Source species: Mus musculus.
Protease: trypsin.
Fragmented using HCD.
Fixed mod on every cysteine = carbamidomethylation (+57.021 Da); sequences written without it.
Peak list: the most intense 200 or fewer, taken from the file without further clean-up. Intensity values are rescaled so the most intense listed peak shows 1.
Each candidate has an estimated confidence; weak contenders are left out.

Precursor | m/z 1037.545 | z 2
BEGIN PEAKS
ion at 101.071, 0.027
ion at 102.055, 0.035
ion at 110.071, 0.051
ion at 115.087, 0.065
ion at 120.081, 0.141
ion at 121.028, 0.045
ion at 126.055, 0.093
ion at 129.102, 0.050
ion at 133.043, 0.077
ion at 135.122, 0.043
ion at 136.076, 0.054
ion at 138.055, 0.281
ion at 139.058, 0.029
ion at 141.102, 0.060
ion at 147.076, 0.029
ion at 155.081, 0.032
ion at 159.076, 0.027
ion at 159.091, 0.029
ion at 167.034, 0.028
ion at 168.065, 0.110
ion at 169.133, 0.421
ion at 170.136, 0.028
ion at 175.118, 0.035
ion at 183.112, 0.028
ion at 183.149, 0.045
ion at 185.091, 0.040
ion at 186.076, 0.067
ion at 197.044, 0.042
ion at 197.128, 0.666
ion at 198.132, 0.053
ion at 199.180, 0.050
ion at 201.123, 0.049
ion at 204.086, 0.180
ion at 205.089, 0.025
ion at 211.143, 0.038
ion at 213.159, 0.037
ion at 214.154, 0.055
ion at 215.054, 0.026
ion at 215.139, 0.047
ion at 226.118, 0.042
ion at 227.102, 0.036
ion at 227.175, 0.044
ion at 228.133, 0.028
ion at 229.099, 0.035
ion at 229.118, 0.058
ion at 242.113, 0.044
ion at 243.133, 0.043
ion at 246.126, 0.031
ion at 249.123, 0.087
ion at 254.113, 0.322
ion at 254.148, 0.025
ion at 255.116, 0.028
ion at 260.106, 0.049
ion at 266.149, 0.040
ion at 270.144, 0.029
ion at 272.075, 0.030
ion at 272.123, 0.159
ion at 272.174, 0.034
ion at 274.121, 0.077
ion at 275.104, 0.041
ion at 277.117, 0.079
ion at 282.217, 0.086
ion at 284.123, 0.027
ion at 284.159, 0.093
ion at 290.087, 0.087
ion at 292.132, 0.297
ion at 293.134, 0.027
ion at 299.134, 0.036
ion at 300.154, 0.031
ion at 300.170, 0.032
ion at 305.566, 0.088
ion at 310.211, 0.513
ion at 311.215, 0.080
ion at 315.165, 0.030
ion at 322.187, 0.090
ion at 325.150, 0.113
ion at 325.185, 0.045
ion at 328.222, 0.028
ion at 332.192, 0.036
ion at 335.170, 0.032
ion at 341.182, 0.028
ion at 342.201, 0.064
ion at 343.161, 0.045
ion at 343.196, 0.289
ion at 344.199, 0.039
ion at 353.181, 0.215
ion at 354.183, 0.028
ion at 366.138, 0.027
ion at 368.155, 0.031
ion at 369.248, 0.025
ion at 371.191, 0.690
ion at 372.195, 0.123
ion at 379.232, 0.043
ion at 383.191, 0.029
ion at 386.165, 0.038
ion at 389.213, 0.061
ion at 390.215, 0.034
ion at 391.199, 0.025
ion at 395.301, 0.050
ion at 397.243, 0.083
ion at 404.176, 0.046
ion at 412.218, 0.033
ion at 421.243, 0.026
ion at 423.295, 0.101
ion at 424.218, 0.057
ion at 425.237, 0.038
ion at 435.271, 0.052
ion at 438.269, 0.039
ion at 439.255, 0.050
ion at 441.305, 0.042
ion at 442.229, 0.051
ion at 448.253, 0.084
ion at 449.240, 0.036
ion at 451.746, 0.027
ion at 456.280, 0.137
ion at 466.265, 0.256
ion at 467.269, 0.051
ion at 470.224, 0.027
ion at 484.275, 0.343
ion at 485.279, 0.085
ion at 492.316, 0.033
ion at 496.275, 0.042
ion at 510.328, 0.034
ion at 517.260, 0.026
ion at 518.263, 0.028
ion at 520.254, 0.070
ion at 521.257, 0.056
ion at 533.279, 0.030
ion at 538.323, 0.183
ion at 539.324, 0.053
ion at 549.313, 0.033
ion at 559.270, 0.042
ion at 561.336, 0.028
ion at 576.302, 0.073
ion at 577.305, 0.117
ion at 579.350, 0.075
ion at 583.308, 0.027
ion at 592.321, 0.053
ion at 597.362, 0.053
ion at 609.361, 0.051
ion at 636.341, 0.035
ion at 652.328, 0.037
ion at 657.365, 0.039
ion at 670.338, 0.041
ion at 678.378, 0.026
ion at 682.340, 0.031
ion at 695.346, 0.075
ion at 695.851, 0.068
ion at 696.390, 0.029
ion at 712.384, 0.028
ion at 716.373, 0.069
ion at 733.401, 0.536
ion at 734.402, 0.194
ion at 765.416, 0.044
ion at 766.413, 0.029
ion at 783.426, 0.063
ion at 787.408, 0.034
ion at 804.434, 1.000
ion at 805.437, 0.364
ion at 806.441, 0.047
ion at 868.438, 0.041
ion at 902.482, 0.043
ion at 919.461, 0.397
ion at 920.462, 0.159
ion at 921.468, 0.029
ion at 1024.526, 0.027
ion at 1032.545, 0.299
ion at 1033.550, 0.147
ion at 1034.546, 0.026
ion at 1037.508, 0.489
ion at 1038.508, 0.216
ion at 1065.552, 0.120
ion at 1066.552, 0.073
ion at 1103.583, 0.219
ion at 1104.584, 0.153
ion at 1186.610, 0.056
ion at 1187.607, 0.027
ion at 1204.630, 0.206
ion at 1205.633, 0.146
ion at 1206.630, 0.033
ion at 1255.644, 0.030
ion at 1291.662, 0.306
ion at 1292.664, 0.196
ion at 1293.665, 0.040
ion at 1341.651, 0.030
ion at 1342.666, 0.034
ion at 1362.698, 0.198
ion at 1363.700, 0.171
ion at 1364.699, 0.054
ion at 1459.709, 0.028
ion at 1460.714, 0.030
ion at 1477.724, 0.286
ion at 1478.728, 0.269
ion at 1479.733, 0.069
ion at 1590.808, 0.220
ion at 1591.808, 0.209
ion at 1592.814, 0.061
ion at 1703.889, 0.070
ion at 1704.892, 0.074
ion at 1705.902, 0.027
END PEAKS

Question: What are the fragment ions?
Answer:
322.19: y2
435.27: y3
549.31: y4
636.34: y5
733.40: y6
804.43: y7
919.46: y8
1032.55: y9
1103.58: y10
1204.63: y11
1291.66: y12
1362.70: y13
1477.72: y14
1590.81: y15
1703.89: y16
272.12: b3
371.19: b4
484.28: b5
597.36: b6
712.38: b7
783.43: b8
716.37: y6-NH3
787.41: y7-NH3
1186.61: y11-H2O
1459.71: y14-H2O
254.11: b3-H2O
353.18: b4-H2O
466.27: b5-H2O
579.35: b6-H2O
765.42: b8-H2O
1024.53: b11-H2O
147.08: a2
343.20: a4
456.28: a5
159.08: int(AS)
169.13: int(PV-CO)
185.09: int(SP)
197.13: int(PV)
199.18: int(II-CO)
201.12: int(ID-CO)
213.16: int(VI)
227.18: int(II)
228.13: int(NL)
229.12: int(ID)
266.15: int(SPV-H2O)
284.12: int(DAP)
284.16: int(SPV)
299.13: int(PSN)
300.15: int(IDA)
310.21: int(PVI)
315.17: int(SNL)
342.20: int(IID)
397.24: int(SPVI)
412.22: int(PSNL)
423.30: int(PVII)
538.32: int(PVIID)
609.36: int(PVIIDA)
120.08: immonium F
170.14: int(PV-CO)+i
198.13: int(PV)+i
255.12: b3-H2O+i
311.22: int(PVI)+i
344.20: a4+i
354.18: b4-H2O+i
372.20: b4+i
467.27: b5-H2O+i
485.28: b5+i
539.32: int(PVIID)+i
734.40: y6+i
766.41: b8-H2O+i
805.44: y7+i
806.44: y7+2i
920.46: y8+i
921.47: y8+2i
1033.55: y9+i
1034.55: y9+2i
1104.58: y10+i
1187.61: y11-H2O+i
1205.63: y11+i
1206.63: y11+2i
1292.66: y12+i
1293.67: y12+2i
1363.70: y13+i
1364.70: y13+2i
1460.71: y14-H2O+i
1478.73: y14+i
1479.73: y14+2i
1591.81: y15+i
1592.81: y15+2i
1704.89: y16+i
1705.90: y16+2i

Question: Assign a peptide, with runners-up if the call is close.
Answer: SSPVIIDASTAIDAPSNLRF (firm)

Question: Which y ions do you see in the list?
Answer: y2, y3, y4, y5, y6, y7, y8, y9, y10, y11, y12, y13, y14, y15 and y16.

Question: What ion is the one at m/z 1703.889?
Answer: The peak at m/z 1703.889 comes from y16, that is, the last 16 residues (IIDASTAIDAPSNLRF), charge 1+.